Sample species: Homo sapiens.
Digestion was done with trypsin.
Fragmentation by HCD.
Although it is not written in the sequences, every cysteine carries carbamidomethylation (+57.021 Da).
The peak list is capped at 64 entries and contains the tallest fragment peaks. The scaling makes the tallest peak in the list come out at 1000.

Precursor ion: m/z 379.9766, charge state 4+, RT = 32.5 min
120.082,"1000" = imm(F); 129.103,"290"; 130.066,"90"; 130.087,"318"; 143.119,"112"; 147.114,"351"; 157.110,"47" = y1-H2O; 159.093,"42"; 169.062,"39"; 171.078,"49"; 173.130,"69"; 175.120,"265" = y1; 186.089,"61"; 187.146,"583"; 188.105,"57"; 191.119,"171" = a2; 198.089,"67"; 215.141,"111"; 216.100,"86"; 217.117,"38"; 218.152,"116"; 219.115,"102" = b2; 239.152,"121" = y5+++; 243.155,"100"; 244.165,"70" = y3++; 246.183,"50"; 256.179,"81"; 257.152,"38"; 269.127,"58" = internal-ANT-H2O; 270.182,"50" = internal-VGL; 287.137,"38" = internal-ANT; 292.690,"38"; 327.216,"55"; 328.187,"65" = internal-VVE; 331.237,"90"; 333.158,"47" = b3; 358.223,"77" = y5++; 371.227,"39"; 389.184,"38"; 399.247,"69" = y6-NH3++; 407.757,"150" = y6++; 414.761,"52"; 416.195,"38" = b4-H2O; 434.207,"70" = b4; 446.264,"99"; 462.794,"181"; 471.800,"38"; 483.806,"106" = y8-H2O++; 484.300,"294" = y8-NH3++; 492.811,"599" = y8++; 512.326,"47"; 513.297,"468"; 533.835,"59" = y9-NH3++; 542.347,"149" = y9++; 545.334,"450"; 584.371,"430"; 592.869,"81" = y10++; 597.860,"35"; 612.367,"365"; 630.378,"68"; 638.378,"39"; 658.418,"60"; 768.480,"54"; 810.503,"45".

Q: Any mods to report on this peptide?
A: No.

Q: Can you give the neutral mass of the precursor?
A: 1515.877 Da. Working: subtract the proton mass 1.00728 from the m/z, then multiply by 4.

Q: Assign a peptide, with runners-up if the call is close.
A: FANTVGLVVERRR
Chance of being right: 0.99